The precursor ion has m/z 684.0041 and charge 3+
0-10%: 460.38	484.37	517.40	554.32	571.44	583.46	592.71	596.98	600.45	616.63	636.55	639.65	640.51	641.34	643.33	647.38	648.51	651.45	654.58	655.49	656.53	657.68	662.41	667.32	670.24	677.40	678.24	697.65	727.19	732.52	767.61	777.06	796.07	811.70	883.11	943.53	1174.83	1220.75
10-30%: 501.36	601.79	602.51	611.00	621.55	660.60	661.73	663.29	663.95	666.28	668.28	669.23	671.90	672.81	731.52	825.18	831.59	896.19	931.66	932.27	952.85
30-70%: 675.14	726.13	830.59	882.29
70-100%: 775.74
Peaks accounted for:
- 460.38: y4
- 517.40: y5 +G
- 731.52: y7 +DV
- 830.59: y8 +V
- 675.14: y13(2+)
- 811.70: y16(2+) +DSA
- 554.32: b11(2+)
- 611.00: b12(2+) +L
- 660.60: b13(2+) +V
- 767.61: b15(2+) +DV
- 796.07: b16(2+) +G
- 651.45: b13-H2O(2+)
- 601.79: y12(2+) or b12-H2O(2+)
- 732.52: y7+i
- 831.59: y8+i
What it could be:
  ELGEDSAFGNSLVDVGEALK | 90%
Modified residues: none
Calculated mass: 2048.9902 Da
Error: +0.1 ppm
Intensity explained: 24%
Backbone bonds with an ion: 7 of 19
Protein: Endophilin-A3 (Sh3gl3, Q62421)
Protein positions: 103-122
Observed mass: 2048.990 Da

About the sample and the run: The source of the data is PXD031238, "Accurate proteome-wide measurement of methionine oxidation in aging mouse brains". The material is from Mus musculus. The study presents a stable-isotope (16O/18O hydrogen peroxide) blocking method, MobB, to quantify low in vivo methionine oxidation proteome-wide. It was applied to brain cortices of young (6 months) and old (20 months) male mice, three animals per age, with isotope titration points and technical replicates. Conditions of this sample: strain: C57BL/6; material: brain cortex. Protease: trypsin. Recorded with CID fragmentation (instrument: Orbitrap Fusion Lumos). Fragment tolerance: 0.5 m/z.